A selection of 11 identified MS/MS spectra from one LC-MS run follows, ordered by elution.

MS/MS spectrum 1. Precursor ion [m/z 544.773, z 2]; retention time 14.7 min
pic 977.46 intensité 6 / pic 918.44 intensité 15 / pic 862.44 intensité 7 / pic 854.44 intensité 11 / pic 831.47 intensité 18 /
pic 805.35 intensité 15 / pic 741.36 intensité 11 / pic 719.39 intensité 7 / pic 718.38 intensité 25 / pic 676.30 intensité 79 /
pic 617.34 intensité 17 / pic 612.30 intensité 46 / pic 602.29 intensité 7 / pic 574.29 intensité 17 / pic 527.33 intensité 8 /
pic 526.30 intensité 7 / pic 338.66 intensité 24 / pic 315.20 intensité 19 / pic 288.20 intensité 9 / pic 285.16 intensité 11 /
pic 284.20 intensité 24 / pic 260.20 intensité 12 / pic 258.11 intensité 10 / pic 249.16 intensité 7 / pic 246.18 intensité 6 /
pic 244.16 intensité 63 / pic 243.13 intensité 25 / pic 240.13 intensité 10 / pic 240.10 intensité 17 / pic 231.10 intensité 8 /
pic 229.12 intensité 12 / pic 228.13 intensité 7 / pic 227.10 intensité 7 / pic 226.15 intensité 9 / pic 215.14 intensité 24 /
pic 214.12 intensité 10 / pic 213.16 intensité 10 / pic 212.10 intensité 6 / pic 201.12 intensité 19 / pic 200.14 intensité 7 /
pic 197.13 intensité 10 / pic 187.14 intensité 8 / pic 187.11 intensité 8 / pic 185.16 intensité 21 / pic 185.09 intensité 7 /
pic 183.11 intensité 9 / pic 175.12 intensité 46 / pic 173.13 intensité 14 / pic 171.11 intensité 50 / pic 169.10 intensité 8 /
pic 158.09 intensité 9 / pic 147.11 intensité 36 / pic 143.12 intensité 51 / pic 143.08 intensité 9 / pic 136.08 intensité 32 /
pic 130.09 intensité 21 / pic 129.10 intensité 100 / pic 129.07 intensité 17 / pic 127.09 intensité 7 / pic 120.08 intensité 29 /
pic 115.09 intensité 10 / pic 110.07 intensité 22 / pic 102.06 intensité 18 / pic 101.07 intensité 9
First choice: AVLEPAM[Oxidation]EGR (prob. 90%)
Formula: C45H77N13O16S
Backbone bonds with an ion: 4 of 9
Annotation: y6 at 676.30 | a2 at 143.12 | b2 at 171.11 | y1 at 175.12 | y6^2+ at 338.66 | b3 at 284.20 | immonium E at 102.06 | y7 at 805.35 | y8 at 918.44 | y1-NH3 at 158.09

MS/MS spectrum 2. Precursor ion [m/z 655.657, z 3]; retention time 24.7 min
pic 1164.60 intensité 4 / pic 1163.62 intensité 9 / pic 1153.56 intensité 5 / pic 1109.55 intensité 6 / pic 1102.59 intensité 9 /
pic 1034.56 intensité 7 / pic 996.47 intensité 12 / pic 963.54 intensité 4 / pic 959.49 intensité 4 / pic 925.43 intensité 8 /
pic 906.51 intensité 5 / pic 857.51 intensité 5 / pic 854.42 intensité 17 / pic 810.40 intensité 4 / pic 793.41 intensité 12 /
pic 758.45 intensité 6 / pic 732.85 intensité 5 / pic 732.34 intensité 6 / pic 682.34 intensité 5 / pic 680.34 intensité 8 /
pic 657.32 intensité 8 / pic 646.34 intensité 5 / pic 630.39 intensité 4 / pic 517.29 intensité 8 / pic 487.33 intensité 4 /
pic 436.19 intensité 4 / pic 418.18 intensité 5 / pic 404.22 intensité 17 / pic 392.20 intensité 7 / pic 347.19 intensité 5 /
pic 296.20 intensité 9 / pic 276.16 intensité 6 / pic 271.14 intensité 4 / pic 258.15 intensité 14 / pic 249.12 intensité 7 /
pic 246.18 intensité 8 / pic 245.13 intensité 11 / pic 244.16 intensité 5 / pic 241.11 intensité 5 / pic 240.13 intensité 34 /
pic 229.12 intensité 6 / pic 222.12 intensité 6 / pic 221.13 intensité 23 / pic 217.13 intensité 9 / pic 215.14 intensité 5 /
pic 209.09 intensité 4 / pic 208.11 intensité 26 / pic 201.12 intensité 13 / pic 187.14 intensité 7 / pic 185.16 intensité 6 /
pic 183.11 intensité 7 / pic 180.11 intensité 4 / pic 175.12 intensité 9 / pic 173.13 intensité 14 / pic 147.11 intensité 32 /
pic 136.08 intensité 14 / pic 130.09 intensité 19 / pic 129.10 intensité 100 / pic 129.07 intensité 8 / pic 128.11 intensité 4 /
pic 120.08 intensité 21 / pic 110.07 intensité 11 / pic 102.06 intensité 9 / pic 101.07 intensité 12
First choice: KEPFFYGHDNQDQLVK (prob. 90%)
Formula: C90H129N23O27
Backbone bonds with an ion: 7 of 15
Annotation: y1-H2O at 129.10 | b2-H2O at 240.13 | y1 at 147.11 | immonium F at 120.08 | y1-NH3 at 130.09 | y14^2+ at 854.42 | b2 at 258.15 | immonium Y at 136.08 | immonium Q at 101.07 | immonium H at 110.07 | immonium E at 102.06 | y2 at 246.18 | int PFF at 392.20 | y12^2+ at 732.34 | y4^2+ at 244.16 | b2-NH3 at 241.11 | y10 at 1153.56 | y8 at 959.49 | y4 at 487.33

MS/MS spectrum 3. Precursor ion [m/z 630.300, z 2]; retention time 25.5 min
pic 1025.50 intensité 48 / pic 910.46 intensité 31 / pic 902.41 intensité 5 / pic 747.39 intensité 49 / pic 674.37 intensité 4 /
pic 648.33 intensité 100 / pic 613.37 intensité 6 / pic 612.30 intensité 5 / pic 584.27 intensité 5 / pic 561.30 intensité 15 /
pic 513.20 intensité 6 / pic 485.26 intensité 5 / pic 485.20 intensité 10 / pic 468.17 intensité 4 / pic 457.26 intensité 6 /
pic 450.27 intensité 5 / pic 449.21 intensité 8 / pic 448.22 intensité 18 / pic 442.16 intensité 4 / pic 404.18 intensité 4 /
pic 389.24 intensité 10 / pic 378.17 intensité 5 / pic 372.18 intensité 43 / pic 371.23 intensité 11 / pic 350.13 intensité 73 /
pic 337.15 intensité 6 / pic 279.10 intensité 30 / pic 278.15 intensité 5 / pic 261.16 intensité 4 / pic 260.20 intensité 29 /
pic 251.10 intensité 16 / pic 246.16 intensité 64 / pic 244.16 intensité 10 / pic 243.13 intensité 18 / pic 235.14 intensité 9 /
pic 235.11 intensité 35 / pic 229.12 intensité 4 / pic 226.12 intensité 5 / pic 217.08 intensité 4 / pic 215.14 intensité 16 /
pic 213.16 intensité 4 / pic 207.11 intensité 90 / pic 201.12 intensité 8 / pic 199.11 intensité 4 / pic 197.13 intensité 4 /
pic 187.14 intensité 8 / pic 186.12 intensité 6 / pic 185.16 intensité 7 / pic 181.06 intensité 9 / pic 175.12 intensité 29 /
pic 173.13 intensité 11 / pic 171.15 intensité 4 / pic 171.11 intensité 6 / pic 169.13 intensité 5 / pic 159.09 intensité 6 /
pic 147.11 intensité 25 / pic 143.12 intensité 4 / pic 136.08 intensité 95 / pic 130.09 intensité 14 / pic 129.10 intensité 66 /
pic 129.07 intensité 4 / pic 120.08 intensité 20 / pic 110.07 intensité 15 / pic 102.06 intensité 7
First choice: AYDYVSISDAR (prob. 99%)
Formula: C55H82N14O20
Backbone bonds with an ion: 8 of 10
Annotation: y6 at 648.33 | immonium Y at 136.08 | a2 at 207.11 | b3 at 350.13 | y2 at 246.16 | y7 at 747.39 | y9 at 1025.50 | b2 at 235.11 | y8 at 910.46 | int YD at 279.10 | y1 at 175.12 | y4 at 448.22 | int YD-CO at 251.10 | y5 at 561.30 | int SI-CO at 173.13 | int SI at 201.12 | b4 at 513.20 | int DYV at 378.17

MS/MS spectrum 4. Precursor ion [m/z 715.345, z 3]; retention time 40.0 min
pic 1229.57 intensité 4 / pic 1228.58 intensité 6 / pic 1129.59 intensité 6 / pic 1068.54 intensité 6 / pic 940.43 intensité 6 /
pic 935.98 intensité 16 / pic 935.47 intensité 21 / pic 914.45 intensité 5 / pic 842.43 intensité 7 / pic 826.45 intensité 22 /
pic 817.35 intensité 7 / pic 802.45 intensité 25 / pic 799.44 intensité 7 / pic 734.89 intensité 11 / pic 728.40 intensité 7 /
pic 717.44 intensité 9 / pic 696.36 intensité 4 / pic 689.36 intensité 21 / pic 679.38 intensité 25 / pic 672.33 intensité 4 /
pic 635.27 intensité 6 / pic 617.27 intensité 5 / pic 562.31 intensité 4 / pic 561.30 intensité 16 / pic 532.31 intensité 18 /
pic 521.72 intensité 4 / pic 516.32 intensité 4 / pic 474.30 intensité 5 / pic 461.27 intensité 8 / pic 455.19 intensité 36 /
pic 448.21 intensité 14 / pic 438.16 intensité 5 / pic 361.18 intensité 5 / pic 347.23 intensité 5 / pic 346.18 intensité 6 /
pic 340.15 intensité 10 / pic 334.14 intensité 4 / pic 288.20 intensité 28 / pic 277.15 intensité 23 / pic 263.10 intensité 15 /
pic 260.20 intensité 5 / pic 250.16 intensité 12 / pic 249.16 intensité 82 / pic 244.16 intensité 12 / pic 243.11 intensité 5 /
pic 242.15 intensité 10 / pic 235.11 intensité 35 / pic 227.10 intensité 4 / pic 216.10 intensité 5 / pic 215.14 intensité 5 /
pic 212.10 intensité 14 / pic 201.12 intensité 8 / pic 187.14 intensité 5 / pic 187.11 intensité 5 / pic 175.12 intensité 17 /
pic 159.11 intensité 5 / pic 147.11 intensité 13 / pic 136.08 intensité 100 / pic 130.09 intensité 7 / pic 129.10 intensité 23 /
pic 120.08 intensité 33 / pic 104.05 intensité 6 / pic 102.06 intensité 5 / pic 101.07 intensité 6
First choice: LYPNQDPTM[Oxidation]NQFFANSLK (prob. 99%)
Formula: C96H142N24O30S
Backbone bonds with an ion: 9 of 17
Annotation: immonium Y at 136.08 | a2 at 249.16 | int PNQD at 455.19 | immonium F at 120.08 | y6 at 679.38 | b2 at 277.15 | y1-H2O at 129.10 | y7 at 826.45 | y5 at 532.31 | int PN at 212.10 | y1 at 147.11 | int SL at 201.12 | y4 at 461.27 | y1-NH3 at 130.09 | y9 at 1068.54 | immonium M at 104.05 | immonium Q at 101.07 | y3 at 347.23 | int NQ at 243.11 | y2 at 260.20

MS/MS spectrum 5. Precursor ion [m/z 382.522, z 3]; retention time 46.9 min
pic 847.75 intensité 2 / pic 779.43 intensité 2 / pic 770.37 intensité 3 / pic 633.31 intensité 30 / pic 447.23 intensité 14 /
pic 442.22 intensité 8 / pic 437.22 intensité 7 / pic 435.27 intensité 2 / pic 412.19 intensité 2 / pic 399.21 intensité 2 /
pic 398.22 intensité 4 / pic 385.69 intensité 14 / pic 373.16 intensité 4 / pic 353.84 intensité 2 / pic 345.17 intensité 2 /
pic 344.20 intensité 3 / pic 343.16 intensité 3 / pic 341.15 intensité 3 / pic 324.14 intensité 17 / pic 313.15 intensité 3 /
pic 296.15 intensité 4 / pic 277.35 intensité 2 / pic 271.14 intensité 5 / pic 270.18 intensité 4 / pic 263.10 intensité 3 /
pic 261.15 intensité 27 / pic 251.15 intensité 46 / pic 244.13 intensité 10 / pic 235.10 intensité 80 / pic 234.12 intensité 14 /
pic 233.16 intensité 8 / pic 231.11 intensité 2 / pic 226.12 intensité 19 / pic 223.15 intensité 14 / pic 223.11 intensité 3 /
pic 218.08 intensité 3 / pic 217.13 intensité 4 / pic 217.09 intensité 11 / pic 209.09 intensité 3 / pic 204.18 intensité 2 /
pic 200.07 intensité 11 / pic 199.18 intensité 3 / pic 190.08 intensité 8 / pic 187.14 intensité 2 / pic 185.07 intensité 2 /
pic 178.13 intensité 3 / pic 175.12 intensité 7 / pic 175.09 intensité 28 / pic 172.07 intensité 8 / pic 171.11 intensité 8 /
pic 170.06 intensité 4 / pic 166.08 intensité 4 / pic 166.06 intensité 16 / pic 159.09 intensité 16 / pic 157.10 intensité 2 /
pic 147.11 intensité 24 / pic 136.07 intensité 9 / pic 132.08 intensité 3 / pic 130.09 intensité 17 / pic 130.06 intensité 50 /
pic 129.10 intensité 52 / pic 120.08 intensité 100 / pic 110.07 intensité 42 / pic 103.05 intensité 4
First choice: DFLHWWNK (prob. 99%)
Formula: C57H72N14O12
Backbone bonds with an ion: 6 of 7
Annotation: immonium F at 120.08 | a2 at 235.10 | y1-H2O at 129.10 | int LH at 251.15 | immonium H at 110.07 | y4 at 633.31 | y2 at 261.15 | y1 at 147.11 | int HW at 324.14 | y1-NH3 at 130.09 | immonium W at 159.09 | y3 at 447.23 | int LH-CO at 223.15 | y5^2+ at 385.69 | y2-NH3 at 244.13 | y6^2+ at 442.22 | int HW-CO at 296.15 | int WW at 373.16 | int FLH at 398.22 | b2 at 263.10 | y5 at 770.37 | int WW-CO at 345.17

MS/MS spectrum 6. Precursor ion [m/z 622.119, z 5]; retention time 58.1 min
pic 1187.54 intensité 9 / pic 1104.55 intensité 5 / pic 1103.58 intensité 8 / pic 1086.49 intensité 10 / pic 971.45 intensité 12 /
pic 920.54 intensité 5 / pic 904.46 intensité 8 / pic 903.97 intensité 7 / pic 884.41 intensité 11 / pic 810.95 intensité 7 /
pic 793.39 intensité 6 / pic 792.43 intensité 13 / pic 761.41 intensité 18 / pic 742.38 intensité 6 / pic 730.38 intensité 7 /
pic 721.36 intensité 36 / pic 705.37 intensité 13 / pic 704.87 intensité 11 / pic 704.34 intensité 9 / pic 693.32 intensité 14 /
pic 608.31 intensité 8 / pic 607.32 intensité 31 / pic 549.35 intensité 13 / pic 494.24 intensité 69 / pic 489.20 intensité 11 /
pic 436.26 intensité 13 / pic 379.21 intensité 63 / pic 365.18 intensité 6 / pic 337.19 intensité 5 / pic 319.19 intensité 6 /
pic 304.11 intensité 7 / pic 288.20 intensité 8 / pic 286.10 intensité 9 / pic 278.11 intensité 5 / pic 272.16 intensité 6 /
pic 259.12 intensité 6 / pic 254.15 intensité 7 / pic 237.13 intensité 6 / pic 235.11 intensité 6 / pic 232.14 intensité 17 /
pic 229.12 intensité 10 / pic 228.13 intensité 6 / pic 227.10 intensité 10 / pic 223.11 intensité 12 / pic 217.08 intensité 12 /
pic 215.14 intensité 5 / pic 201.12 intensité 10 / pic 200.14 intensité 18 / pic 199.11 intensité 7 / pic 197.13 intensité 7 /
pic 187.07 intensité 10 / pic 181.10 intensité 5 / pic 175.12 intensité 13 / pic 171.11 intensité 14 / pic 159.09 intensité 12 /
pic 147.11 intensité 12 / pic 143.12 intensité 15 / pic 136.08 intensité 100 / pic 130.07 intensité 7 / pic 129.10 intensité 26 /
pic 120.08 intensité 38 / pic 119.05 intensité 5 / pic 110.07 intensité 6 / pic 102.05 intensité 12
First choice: AKHVLGWKPEFDLVEGLTDSYNLDFGR (prob. 99%)
Formula: C143H212N36O42
Backbone bonds with an ion: 18 of 26
Annotation: immonium Y at 136.08 | y4 at 494.24 | y3 at 379.21 | immonium F at 120.08 | y6 at 721.36 | y5 at 607.32 | b2 at 200.14 | b13^2+ at 761.41 | y2 at 232.14 | int LG-CO at 143.12 | int LG at 171.11 | y1 at 175.12 | b4 at 436.26 | b5 at 549.35 | b12^2+ 13C at 705.37 | immonium W at 159.09 | y8 at 971.45 | int TD at 217.08 | immonium E at 102.05 | int PEFD at 489.20 | y7 at 884.41 | b12^2+ at 704.87 | int DL at 229.12 | int EG at 187.07 | int PE at 227.10 | y9 at 1086.49 | int DL-CO at 201.12 | int TDS-H2O at 286.10 | y10 at 1187.54 | y6-NH3 at 704.34 | b20-NH3^2+ at 1103.58 | int GLT-H2O at 254.15 | b16^2+ at 903.97 | int TDS at 304.11 | b14^2+ at 810.95 | int LT-H2O at 197.13 | int PE-CO at 199.11 | b3-H2O at 319.19 | y14^2+ at 793.39 | int GLT at 272.16 | immonium H at 110.07 | int NL at 228.13 | int HV at 237.13 | int LT at 215.14 | int YN at 278.11 | b8 at 920.54

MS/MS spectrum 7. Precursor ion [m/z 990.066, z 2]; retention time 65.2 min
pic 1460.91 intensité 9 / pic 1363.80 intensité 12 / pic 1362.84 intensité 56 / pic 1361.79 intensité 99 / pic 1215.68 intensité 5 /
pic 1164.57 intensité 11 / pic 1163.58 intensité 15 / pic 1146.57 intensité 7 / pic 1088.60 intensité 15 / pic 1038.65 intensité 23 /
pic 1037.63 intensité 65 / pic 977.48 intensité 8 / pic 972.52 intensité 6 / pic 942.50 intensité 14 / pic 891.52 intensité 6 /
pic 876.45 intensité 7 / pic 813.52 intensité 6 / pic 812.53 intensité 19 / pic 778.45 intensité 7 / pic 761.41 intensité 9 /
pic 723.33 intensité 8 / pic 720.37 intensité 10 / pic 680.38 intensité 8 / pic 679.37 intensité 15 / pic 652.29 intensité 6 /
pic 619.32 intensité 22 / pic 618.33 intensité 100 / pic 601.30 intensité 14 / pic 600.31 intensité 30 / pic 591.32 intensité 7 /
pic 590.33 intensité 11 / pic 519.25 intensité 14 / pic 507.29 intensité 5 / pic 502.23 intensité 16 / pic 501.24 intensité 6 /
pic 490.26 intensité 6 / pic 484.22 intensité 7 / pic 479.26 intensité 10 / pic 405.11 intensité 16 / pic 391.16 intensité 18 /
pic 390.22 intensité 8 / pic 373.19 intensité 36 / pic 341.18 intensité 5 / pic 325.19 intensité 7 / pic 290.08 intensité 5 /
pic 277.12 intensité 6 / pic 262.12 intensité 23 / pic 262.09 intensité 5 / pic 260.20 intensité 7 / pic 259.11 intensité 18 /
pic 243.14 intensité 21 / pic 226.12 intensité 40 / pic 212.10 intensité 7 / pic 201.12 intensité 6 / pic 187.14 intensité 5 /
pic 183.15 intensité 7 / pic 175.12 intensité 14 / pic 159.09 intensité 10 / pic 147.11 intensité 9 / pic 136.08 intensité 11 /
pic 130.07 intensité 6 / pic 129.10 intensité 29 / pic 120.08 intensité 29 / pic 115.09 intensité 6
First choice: [Acetyl]-SFNKVPNIPGAPALSALLK (prob. 90%)
Formula: C92H151N23O25
Backbone bonds with an ion: 8 of 18
Annotation: b5 at 618.33 | y14 at 1361.79 | y11 at 1037.63 | int PGA at 226.12 | b5-H2O at 600.31 | y1-H2O at 129.10 | immonium F at 120.08 | int FN at 262.12 | int NK at 243.14 | y8 at 812.53 | b3 at 391.16 | b2-H2O at 259.11 | b4-NH3 at 502.23 | b8 at 942.50 | b4 at 519.25 | b5-NH3 at 601.30 | a5 at 590.33 | int PNIPG at 479.26 | y15 at 1460.91 | y1 at 147.11 | int FNK at 390.22 | int PN at 212.10 | y2 at 260.20 | int PNI at 325.19 | b4-H2O at 501.24 | int LS at 201.12 | b2 at 277.12

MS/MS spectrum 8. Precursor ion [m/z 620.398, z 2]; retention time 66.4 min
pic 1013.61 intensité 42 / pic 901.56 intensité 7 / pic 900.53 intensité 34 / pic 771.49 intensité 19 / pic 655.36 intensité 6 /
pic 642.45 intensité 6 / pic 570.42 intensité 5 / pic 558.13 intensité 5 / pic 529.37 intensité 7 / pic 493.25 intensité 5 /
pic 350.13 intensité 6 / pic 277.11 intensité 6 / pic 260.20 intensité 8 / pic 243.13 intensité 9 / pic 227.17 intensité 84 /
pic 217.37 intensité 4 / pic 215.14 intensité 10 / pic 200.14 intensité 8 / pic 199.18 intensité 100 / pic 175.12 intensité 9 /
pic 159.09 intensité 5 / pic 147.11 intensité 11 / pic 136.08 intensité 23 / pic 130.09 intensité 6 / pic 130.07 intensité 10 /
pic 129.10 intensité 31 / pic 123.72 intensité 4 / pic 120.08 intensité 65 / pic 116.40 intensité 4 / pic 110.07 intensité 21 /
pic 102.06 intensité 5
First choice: LLLEELGLVLK (prob. 99%)
Formula: C59H106N12O16
Backbone bonds with an ion: 7 of 10
Annotation: a2 at 199.18 | b2 at 227.17 | y9 at 1013.61 | y8 at 900.53 | y1-H2O at 129.10 | y7 at 771.49 | y1 at 147.11 | int LE-CO at 215.14 | int LE at 243.13 | y2 at 260.20 | y5 at 529.37 | y1-NH3 at 130.09 | y6 at 642.45 | immonium E at 102.06

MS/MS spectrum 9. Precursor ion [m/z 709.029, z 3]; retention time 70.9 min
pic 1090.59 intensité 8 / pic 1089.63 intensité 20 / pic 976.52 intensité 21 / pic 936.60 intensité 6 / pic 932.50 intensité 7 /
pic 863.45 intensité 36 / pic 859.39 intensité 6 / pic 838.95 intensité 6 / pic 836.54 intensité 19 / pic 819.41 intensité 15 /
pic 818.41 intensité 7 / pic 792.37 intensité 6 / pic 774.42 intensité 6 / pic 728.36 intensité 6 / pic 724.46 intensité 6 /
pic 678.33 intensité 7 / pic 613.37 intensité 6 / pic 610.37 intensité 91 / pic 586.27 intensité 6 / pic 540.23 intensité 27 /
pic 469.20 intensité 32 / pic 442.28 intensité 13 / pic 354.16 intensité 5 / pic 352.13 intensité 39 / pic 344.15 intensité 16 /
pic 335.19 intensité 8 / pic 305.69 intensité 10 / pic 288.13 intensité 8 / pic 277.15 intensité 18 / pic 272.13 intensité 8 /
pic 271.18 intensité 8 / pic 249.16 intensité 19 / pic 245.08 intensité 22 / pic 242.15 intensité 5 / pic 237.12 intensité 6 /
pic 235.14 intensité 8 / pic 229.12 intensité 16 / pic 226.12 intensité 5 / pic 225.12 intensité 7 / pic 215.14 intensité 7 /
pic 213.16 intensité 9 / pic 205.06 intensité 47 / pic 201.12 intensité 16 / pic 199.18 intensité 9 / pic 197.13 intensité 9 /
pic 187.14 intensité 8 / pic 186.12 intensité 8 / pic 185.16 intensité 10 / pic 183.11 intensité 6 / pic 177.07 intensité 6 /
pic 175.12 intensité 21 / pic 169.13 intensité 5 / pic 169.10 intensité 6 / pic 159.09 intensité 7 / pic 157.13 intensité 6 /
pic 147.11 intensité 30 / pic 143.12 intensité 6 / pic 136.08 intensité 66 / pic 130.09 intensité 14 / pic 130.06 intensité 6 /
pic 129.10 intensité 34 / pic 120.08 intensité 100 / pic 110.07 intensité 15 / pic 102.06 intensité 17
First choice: M[Oxidation]GFVEDVELILGKVEDSTK (prob. 90%)
Formula: C93H153N21O33S
Backbone bonds with an ion: 8 of 18
Annotation: immonium F at 120.08 | b2 at 205.06 | b3 at 352.13 | y8 at 863.45 | y1-H2O at 129.10 | y1 at 147.11 | y9 at 976.52 | y10 at 1089.63 | immonium E at 102.06 | int VED at 344.15 | y1-NH3 at 130.09 | b3-CH4SO at 288.13 | y3 at 335.19 | y3-H2O^2+ at 159.09 | y6 at 678.33 | a2 at 177.07

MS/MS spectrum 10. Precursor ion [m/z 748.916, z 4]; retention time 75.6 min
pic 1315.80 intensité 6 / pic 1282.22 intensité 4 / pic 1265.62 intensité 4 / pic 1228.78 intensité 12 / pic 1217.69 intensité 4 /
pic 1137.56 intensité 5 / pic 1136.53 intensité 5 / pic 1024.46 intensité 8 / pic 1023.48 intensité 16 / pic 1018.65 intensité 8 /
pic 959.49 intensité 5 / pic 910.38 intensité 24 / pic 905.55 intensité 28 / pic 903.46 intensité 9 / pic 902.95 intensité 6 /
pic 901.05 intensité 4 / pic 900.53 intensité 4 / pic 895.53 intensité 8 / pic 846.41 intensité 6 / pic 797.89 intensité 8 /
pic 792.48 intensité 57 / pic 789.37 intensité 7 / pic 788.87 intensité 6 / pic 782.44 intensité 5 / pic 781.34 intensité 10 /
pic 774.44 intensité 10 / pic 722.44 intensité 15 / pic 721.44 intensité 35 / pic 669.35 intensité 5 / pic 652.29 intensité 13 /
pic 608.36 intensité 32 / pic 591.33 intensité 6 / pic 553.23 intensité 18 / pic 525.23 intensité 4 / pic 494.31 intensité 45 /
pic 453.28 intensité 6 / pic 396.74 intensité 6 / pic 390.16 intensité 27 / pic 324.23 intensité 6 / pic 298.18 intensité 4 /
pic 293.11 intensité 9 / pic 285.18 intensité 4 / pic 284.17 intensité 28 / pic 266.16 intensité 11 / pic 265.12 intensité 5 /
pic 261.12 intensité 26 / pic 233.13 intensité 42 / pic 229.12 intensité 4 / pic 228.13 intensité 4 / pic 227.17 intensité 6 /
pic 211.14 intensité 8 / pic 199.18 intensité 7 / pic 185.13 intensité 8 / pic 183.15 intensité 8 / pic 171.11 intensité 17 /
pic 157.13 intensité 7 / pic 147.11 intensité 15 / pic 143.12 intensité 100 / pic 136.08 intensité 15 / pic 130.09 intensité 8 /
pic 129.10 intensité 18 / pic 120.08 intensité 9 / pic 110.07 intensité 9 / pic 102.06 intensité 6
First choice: GIPYEYVEEILENKSPLLLALNPIHK (prob. 90%)
Formula: C140H222N32O40
Backbone bonds with an ion: 12 of 25
Annotation: a2 at 143.12 | y7 at 792.48 | y4 at 494.31 | int PY-CO at 233.13 | y6 at 721.44 | y5 at 608.36 | y8 at 905.55 | y2 at 284.17 | int PYE at 390.16 | int PY at 261.12 | int PYEY at 553.23 | y1-H2O at 129.10 | b2 at 171.11 | y1 at 147.11 | immonium Y at 136.08 | int PYEYV at 652.29 | y11 at 1228.78 | y2-H2O at 266.16 | int PYEYVE at 781.34 | immonium H at 110.07 | int YE at 293.11 | y9 at 1018.65 | int IP at 211.14 | int LA at 185.13 | int IP-CO at 183.15 | y1-NH3 at 130.09 | int LA-CO at 157.13 | int IL-CO at 199.18 | immonium E at 102.06 | y8^2+ at 453.28 | y12 at 1315.80 | int PLL at 324.23 | y7^2+ at 396.74 | y5-NH3 at 591.33 | int IL at 227.17 | int YE-CO at 265.12 | int SPL at 298.18 | y16^2+ at 900.53 | int LN at 228.13 | int VE at 229.12

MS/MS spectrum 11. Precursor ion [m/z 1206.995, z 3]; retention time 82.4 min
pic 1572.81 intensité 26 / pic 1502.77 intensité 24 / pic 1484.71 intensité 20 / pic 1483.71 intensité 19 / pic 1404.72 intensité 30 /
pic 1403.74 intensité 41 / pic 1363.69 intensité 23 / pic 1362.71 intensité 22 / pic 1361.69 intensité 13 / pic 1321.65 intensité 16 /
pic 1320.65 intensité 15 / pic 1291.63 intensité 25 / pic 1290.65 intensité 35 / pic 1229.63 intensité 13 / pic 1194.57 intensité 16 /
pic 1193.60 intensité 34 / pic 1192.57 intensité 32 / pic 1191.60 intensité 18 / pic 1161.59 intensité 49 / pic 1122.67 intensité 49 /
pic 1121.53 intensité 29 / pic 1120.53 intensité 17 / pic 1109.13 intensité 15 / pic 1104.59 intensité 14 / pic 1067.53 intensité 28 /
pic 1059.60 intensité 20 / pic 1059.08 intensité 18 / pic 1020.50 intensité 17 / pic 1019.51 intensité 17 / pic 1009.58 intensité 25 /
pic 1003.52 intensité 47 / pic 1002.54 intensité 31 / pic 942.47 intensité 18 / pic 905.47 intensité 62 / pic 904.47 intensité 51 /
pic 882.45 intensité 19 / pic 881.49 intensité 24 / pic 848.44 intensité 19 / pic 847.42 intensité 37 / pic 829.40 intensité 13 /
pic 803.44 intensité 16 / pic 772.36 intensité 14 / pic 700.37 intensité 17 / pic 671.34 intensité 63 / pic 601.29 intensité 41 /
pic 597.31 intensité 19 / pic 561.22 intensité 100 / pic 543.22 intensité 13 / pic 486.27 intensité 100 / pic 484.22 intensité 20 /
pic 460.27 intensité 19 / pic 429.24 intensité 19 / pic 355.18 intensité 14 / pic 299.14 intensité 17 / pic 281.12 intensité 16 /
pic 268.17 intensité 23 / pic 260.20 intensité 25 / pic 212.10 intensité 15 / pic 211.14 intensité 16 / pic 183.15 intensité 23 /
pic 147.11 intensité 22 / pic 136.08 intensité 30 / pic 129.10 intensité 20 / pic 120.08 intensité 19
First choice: VVSNRDPLKLPWAELGIDIVIEGTGVFVDGPGAGK (prob. 99%)
Formula: C165H264N42O49
Backbone bonds with an ion: 18 of 34
Annotation: y6 at 486.27 | b6 at 671.34 | y13 at 1161.59 | b10 at 1122.67 | y11 at 1003.52 | y15 at 1403.74 | y7 at 601.29 | y9 at 847.42 | y14 at 1290.65 | b18^2+ at 1002.54 | b9 at 1009.58 | y16 at 1502.77 | b8 at 881.49 | b3-H2O at 268.17 | int PL-CO at 183.15 | y1 at 147.11 | y1-H2O at 129.10 | int PWAE at 484.22 | immonium F at 120.08 | y5 at 429.24 | b19^2+ at 1059.08 | y8 at 700.37 | int PL at 211.14 | b14^2+ at 803.44 | int GPG at 212.10 | y12 at 1104.59 | int PWA at 355.18

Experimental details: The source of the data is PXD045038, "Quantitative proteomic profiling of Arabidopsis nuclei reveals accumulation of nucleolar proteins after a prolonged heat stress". The sample analysed here came from Arabidopsis thaliana. The study asks how heat stress changes the nuclear proteome of Arabidopsis seedlings. Nuclei were isolated from 15-day-old Col-0 seedlings at 22 °C, after 37 °C for 4 h or 24 h, and after 24 h recovery at 22 °C, with three biological replicates each, and analysed by label-free quantification. Percoll-gradient nuclei isolation from seedlings; nuclear proteins stacked in SDS-PAGE gel, in-gel trypsin digestion; nanoAcquity nanoLC coupled to Q Exactive Plus, data-dependent acquisition, label-free XIC quantification (Proline). Sample details: strain: Col-0; material: seedling nuclei; time: 15-day-old seedlings; medium: MS medium with 1% sucrose; extract: nuclear protein extract. Protease used: trypsin. Data were collected on Q Exactive Plus.